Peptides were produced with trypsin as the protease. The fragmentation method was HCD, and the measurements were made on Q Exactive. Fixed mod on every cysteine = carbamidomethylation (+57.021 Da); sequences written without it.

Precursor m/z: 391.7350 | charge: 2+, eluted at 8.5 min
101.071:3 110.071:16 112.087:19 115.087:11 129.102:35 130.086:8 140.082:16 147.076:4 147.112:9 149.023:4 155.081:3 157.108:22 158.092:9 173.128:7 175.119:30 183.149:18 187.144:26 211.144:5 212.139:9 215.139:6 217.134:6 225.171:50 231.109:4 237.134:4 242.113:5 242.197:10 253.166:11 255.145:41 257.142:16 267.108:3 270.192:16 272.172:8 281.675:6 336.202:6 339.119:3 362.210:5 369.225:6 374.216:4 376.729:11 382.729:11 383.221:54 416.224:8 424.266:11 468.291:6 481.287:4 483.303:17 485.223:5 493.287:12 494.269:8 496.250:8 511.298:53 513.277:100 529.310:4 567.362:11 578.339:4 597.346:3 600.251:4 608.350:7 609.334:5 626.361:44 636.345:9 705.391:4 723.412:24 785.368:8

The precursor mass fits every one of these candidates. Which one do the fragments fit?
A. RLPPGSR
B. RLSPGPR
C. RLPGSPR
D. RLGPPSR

Choose C, RLPGSPR. A count of matched b and y ions gives 7 for A, 8 for B, 10 for C and 7 for D.

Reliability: confident
Peak assignments: 175.119 y1+, 272.172 y2+, 416.224 y4+, 513.277 y5+, 257.142 y5++, 626.361 y6+, 270.192 b2+, 424.266 b4+, 511.298 b5+, 608.350 b6+, 157.108 y1-H2O+, 158.092 y1-NH3+, 255.145 y2-NH3+, 496.250 y5-NH3+, 609.334 y6-NH3+, 253.166 b2-NH3+, 493.287 b5-H2O+, 494.269 b5-NH3+, 242.197 a2+, 483.303 a5+, 382.729 precursor-H2O++, 383.221 precursor-NH3++, 155.081 internal PG, 183.149 internal LP-CO, 211.144 internal LP, 242.113 internal PGS, 112.087 R-NH3 immonium